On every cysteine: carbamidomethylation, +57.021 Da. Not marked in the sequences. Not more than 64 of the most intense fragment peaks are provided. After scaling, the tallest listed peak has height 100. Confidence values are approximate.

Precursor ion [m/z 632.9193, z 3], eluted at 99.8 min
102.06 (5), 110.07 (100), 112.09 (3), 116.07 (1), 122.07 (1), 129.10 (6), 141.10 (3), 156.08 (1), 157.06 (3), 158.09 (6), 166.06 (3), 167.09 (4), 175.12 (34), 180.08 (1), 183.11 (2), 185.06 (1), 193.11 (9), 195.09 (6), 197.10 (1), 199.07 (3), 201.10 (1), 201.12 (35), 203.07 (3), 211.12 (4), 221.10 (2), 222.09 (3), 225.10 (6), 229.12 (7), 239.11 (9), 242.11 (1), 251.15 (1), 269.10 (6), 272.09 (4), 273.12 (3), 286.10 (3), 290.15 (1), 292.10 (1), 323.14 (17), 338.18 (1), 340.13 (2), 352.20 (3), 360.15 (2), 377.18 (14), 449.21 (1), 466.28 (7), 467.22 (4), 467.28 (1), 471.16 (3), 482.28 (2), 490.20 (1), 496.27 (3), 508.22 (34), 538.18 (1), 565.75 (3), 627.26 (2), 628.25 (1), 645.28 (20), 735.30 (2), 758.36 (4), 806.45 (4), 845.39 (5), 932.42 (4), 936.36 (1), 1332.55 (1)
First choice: DLTHSDS(+79.97)ESSLHMSDR, probability 80%; alternatively DLTHSDSES(+79.97)SLHMSDR, probability 10%; alternatively DLTHS(+79.97)DSESSLHMSDR, probability 10%
The fragments leave the site open.
Source protein: Stromal interaction molecule 1 (STIM1, Q13586)
Species: Homo sapiens
Neutral mass: 1895.736 Da
Peak assignments for the first candidate: y1+ = 175.12; y2+ = 290.15; y3+ = 377.18; y4+ = 508.22; y5+ = 645.28; y5++ = 323.14; y6+ = 758.36; y7+ = 845.39; y8+ = 932.42; b2+ = 229.12; b4+ = 467.22; y1-NH3+ = 158.09; y2-NH3+ = 273.12; y3-NH3+ = 360.15; y4-H2O+ = 490.20; y5-H2O+ = 627.26; y5-NH3+ = 628.25; y10-H3PO4++ = 565.75; y12-H3PO4+ = 1332.55; y13-H3PO4++ = 735.30; a2+ = 201.12; int(SD-H2O) = 185.06; int(HS-CO) = 197.10; int(SD) = 203.07; int(TH-CO) = 211.12; int(TH-H2O) = 221.10; int(HS) = 225.10; int(TH) = 239.11; int(LH) = 251.15; int(HM) = 269.10; int(SLH) = 338.18; int(HSD) = 340.13; int(LTH) = 352.20; int(HMSD) = 471.16; immonium E = 102.06; immonium H = 110.07; immonium R-NH3 = 112.09

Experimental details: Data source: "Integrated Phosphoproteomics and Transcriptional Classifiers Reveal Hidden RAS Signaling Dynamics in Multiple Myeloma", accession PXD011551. organism=Homo sapiens. Sample details: health: multiple myeloma; strain: MM.1S; extract: phosphopeptide enrichment (Fe3+-IMAC). The protease here was trypsin. Instrument = Q Exactive Plus; fragmentation = HCD.